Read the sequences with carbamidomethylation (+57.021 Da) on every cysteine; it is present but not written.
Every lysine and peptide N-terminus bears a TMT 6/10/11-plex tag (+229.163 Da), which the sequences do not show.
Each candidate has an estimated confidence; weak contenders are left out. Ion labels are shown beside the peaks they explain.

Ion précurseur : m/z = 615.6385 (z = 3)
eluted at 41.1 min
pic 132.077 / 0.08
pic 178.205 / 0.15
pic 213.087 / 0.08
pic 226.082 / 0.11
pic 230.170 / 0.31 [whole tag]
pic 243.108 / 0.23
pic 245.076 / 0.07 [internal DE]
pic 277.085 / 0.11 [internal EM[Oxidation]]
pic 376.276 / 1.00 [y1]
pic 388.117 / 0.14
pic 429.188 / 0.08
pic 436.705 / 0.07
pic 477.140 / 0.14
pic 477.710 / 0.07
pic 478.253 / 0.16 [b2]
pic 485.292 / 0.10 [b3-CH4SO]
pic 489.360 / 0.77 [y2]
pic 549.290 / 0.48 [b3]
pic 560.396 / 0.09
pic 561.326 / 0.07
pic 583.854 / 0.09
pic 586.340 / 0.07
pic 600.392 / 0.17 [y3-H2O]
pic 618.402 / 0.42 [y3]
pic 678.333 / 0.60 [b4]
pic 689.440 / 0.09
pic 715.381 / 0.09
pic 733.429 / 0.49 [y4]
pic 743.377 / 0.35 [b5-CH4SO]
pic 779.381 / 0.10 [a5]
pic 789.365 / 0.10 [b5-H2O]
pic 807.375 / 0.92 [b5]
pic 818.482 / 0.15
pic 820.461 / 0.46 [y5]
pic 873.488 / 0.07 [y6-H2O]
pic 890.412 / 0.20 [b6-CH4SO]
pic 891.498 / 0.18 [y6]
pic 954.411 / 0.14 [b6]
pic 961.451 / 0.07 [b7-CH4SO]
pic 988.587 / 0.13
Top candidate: M[Oxidation]TAEEM[Oxidation]ASDELK
Match confidence: 99%
Modified residues: oxidation on M1 and oxidation on M6
Formula: C70[13C]8H131N15[15N]2O29S2
Monoisotopic mass: 1843.8949 Da
Mass error: -0.7 ppm
Bonds covered: 10 of 11

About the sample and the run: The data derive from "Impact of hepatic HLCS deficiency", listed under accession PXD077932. The sample comes from Mus musculus. Sample details: run type: fraction series; material: liver; genotype: Hlcs floxed; time: 24 h fasted; tmt mix: eGFP-injected control and iCre-injected Hlcs liver knockout; fraction: 7. The proteins were cleaved with trypsin. Instrument = Orbitrap Fusion Lumos; fragmentation = HCD.